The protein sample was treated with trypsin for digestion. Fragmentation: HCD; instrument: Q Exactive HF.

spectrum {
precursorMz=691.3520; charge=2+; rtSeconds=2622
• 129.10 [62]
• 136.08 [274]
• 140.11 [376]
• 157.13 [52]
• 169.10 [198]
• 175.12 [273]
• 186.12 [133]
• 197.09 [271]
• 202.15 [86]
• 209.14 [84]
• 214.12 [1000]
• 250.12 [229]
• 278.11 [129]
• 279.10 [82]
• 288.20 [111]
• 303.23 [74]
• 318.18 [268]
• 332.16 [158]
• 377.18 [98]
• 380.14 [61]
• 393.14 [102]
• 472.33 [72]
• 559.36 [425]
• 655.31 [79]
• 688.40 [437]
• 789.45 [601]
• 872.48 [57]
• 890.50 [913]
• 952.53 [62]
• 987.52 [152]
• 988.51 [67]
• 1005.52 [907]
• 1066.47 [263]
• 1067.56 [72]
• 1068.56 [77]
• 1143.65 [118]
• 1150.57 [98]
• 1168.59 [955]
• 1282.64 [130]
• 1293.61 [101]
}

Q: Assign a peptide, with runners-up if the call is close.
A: VNYDTTESK[+56.0262]LR (prob. 90%)

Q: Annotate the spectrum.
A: 136.08 Imm-Y, 175.12 y1, 186.12 a2, 197.09 b2-NH3, 214.12 b2, 250.12 int(NY-CO), 278.11 int(NY), 279.10 int(YD), 288.20 y2, 377.18 b3, 380.14 int(YDT), 393.14 int(NYD), 472.33 y3, 559.36 y4, 688.40 y5, 789.45 y6, 872.48 y7-H2O, 890.50 y7, 987.52 y8-H2O, 988.51 y8-NH3, 1005.52 y8, 1168.59 y9, 1282.64 y10

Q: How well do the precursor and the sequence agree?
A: Since the calculated m/z is 691.3515, the error works out to +0.7 ppm.

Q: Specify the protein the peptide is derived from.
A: U1 small nuclear ribonucleoprotein 70 kDa (SNRNP70, P08621), residues 110 to 120.

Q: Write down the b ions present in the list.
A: b2 and b3.